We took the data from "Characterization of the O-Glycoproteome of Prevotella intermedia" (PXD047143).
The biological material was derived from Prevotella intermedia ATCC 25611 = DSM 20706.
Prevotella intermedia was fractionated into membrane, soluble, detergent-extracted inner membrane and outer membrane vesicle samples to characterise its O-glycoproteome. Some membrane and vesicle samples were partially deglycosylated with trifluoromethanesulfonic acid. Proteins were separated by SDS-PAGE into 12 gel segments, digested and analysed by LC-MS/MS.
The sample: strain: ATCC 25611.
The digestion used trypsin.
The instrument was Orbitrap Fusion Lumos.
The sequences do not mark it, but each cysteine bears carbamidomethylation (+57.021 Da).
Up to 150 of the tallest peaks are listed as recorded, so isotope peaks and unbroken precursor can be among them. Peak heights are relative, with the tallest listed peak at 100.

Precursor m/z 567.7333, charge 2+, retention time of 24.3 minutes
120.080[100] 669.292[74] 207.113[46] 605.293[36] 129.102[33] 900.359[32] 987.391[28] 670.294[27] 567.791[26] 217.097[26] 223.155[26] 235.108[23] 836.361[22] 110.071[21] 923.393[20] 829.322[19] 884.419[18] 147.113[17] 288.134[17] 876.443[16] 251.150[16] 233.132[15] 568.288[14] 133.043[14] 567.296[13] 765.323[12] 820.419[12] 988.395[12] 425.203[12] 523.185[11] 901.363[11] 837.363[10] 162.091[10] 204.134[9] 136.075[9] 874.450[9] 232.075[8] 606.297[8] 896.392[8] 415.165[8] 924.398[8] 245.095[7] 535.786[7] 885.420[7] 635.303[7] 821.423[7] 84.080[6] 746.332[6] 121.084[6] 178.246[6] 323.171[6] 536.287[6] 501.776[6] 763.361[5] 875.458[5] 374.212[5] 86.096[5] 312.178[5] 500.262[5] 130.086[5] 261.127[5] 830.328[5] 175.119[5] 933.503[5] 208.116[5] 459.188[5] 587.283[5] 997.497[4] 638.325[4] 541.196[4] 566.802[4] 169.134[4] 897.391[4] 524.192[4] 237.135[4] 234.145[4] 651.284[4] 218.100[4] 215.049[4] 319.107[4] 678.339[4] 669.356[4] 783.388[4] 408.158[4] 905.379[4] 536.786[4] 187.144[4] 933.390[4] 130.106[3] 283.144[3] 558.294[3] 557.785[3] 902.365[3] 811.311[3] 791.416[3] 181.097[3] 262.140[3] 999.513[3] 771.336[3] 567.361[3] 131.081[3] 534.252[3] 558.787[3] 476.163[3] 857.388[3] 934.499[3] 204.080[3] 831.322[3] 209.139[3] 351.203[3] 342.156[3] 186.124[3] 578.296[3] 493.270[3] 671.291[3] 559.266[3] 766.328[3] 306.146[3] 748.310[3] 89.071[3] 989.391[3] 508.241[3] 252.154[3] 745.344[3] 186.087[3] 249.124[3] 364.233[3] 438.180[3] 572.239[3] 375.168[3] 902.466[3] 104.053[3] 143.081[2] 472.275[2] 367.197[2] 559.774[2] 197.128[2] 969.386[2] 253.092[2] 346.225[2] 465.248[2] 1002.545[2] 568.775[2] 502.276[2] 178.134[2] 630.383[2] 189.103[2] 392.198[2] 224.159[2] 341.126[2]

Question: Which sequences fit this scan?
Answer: {"FSACPM[+15.9949]YDK": 0.99}

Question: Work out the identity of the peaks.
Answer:
84.080 imm. K-NH3
104.053 imm. M
120.080 imm. F
121.084 imm. F M+1
129.102 y1-H2O
130.086 y1-NH3
130.106 y1-H2O M+1
133.043 imm. C(cam)
136.075 imm. Y
147.113 y1
204.080 int. AC-CO
207.113 a2
208.116 a2 M+1
217.097 b2-H2O
218.100 b2-H2O M+1
232.075 int. AC
235.108 b2
245.095 int. PM[+15.9949]
262.140 y2
288.134 b3-H2O
306.146 b3
319.107 int. SAC
408.158 int. PM[+15.9949]Y
415.165 y6++
425.203 y3
476.163 int. ACPM[+15.9949]
508.241 y4-CH4SO
523.185 int. PM[+15.9949]YD
524.192 int. PM[+15.9949]YD M+1
572.239 y4
605.293 y5-CH4SO
606.297 y5-CH4SO M+1
651.284 y5-H2O
669.292 y5
670.294 y5 M+1
765.323 y6-CH4SO
766.328 y6-CH4SO M+1
811.311 y6-H2O
829.322 y6
830.328 y6 M+1
836.361 y7-CH4SO
837.363 y7-CH4SO M+1
900.359 y7
901.363 y7 M+1
902.365 y7 M+2
923.393 y8-CH4SO
924.398 y8-CH4SO M+1
969.386 y8-H2O
987.391 y8
988.395 y8 M+1
989.391 y8 M+2

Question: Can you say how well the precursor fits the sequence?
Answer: theoretical_mz=567.7334; error=-0.1 ppm.